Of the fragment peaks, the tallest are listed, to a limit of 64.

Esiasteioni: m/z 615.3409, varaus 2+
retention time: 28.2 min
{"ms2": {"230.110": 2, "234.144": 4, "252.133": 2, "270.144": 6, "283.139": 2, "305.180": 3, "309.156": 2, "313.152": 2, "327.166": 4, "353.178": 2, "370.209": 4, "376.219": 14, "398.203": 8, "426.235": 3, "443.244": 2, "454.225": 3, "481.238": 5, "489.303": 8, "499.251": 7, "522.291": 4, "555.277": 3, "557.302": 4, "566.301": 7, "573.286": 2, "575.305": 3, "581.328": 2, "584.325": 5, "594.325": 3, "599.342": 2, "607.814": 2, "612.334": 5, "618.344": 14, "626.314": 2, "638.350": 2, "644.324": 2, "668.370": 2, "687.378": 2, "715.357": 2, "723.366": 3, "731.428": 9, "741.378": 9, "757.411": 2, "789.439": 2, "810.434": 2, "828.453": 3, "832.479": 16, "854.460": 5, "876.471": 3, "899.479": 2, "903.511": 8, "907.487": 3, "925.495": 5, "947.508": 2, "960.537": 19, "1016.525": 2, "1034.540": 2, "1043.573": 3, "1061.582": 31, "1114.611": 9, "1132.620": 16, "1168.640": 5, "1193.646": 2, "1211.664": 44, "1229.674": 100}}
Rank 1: PATGATIEIAASK
How sure: confident
Mods: none; Mass error: +0.8 ppm; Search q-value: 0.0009; Protein: DNA-binding protein HU (CCNA_02416, A0A0H3CAE3); Location: 64-76; Taxon: Caulobacter vibrioides; Measured neutral mass: 1228.667 Da; Termini: one end was not made by the enzyme; Residues the ladder does not order: S12-K13
Interpreted peaks: 234.144: y_2; 252.133: b_3-18; 270.144: b_3; 305.180: y_3; 309.156: b_4-18; 327.166: b_4; 370.209: a_5; 376.219: y_4; 398.203: b_5; 481.238: b_6-18; 489.303: y_5; 499.251: b_6; 522.291: y_11-18^2+; 594.325: b_7-18; 612.334: b_7; 618.344: y_6; 723.366: b_8-18; 731.428: y_7; 741.378: b_8; 832.479: y_8; 854.460: b_9; 903.511: y_9; 907.487: b_10-18; 925.495: b_10; 960.537: y_10; 1043.573: y_11-18; 1061.582: y_11; 1114.611: y_12-18; 1132.620: y_12; 1229.674: precursor

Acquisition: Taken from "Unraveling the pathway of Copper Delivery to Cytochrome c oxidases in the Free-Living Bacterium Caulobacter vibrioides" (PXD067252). This one is from Caulobacter vibrioides NA1000. Experimental condition: strain: NA1000; material: whole cells. Protease used: trypsin. These spectra were measured on timsTOF Pro.